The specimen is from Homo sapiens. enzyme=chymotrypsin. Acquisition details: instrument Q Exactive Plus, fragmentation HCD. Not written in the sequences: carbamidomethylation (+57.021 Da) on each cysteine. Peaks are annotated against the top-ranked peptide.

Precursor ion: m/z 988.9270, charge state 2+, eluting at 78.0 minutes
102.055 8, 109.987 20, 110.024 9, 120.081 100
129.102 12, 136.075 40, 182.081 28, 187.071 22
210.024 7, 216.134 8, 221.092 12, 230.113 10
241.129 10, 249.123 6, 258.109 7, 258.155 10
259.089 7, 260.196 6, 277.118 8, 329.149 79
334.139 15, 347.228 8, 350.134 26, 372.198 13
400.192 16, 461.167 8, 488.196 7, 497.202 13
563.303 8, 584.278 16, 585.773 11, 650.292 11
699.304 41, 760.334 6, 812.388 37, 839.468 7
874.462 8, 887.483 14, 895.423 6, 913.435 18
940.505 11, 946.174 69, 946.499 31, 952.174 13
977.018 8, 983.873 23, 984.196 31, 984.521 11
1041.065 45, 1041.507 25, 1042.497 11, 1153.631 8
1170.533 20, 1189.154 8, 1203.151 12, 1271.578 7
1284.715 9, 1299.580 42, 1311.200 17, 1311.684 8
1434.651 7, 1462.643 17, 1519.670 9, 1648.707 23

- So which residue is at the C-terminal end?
  Tyrosine, symbol Y.

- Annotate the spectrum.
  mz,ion
102.06,imm(E)
120.08,imm(F)
136.08,imm(Y)
182.08,y1
187.07,int. GE
221.09,int. YG
230.11,int. TQ
241.13,b2-17
249.12,int. EF-28
258.11,int. QE
258.16,b2
277.12,int. EF
329.15,y2
334.14,int. GEF
350.13,int. EYG
372.20,b3
488.20,int. TQEE
497.20,y4-18
584.28,b5
585.77,b10^2+
650.29,b11^2+
699.30,b6
760.33,b13^2+
812.39,b7
895.42,b8-18
913.44,b8
1170.53,b10
1271.58,a11
1299.58,b11
1434.65,a12
1462.64,b12
1519.67,b13
1648.71,b14

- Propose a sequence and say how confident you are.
  TRNPDDITQEEYGEFY
Probability correct: 0.99
Could also be: none close
Further peaks fit a co-eluting peptide: RQDGVLAVTCAQEGVIRVKPQVSESKL (3+, m/z 989.87): y2 260.20, y3 347.23, b3 400.19, y5 563.30, b8 839.47, y8 887.48